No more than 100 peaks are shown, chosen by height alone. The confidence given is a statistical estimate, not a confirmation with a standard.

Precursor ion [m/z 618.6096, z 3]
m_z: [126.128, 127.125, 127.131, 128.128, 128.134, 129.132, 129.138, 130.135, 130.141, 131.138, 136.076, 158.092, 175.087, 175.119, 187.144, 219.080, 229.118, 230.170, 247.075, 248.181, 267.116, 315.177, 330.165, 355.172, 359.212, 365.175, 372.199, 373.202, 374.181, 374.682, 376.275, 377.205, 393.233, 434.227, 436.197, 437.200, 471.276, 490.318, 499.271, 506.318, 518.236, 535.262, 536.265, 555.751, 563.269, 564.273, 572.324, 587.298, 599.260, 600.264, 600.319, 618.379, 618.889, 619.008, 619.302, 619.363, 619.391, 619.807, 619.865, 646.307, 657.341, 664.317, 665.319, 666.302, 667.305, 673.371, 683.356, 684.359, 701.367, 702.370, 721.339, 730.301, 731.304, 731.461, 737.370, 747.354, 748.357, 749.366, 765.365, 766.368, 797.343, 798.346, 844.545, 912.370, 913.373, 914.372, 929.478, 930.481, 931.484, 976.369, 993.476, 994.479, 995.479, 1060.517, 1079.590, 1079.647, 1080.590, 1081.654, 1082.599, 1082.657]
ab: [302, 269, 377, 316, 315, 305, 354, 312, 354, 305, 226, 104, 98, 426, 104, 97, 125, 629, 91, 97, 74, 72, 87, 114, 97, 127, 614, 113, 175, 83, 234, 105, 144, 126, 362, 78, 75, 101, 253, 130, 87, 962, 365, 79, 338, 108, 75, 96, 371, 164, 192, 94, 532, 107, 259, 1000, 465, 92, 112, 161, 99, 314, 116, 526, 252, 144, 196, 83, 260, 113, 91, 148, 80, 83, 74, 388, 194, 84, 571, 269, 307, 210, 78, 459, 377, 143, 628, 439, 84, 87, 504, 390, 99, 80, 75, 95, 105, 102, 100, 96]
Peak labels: 175.119: y1 +R | 436.197: y4 +GGM(+15.99) | 599.260: y5 +Y | 730.301: y6 +M | 976.369: y8 +DM | 377.205: b1 +(+229.16)-M(+15.99) | 434.227: b2 +G | 563.269: b3 +E | 664.317: b4 +T | 765.365: b5 +T | 993.476: b7 +ID | 158.092: y1-NH3 | 315.177: y3-CH4SO | 372.199: y4-CH4SO | 535.262: y5-CH4SO | 666.302: y6-CH4SO | 797.343: y7-CH4SO | 912.370: y8-CH4SO | 499.271: b3-CH4SO | 600.319: b4-CH4SO | 646.307: b4-H2O | 701.367: b5-CH4SO | 747.354: b5-H2O | 929.478: b7-CH4SO | 1060.517: b8-CH4SO | 737.370: a5 | 330.165: int. TID | 136.076: Imm-Y | 230.170: tag ion | 126.128: reporter ion | 127.125: reporter ion | 127.131: reporter ion | 128.128: reporter ion | 128.134: reporter ion | 129.132: reporter ion | 129.138: reporter ion | 130.135: reporter ion | 130.141: reporter ion | 131.138: reporter ion | 373.202: y4-CH4SO isotope | 437.200: y4 isotope | 536.265: y5-CH4SO isotope | 564.273: b3 isotope | 600.264: y5 isotope | 665.319: b4 isotope | 667.305: y6-CH4SO isotope | 702.370: b5-CH4SO isotope | 731.304: y6 isotope | 748.357: b5-H2O isotope | 749.366: b5-H2O 2nd isotope | 766.368: b5 isotope | 798.346: y7-CH4SO isotope | 913.373: y8-CH4SO isotope | 914.372: y8-CH4SO 2nd isotope | 930.481: b7-CH4SO isotope | 931.484: b7-CH4SO 2nd isotope | 994.479: b7 isotope | 995.479: b7 2nd isotope
Putative peptide: (+229.16)-M(+15.99)GETTIDMMYGGM(+15.99)R
Estimated probability: 99%
Other contenders: nothing close
Mods: a TMT 6/10/11-plex tag on the N-terminus, oxidation on M1 and oxidation on M13; Formula: C72[13C]4H125N18[15N]O26S4; Monoisotopic mass: 1852.8031 Da; Precursor error: +2.1 ppm; Intensity explained: 72%; Order taken from the database: G11-M13
Further peaks fit a co-eluting peptide: (+229.16)-YLLQGGK(+229.16), charge 2, m/z 618.89; its peaks: 376.275: y1 | 490.318: y3 | 506.318: b2 | 618.379: y4 | 731.461: y5 | 844.545: y6

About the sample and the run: Biological source: Drosophila melanogaster. Conditions of this sample: run type: fraction series; strain: w1118; material: thorax (skeletal muscle), male; mixed conditions: age 1 week and 8 weeks; fraction: 14. The enzyme used for digestion was trypsin. The fragmentation method was HCD, and the measurements were made on Orbitrap Fusion.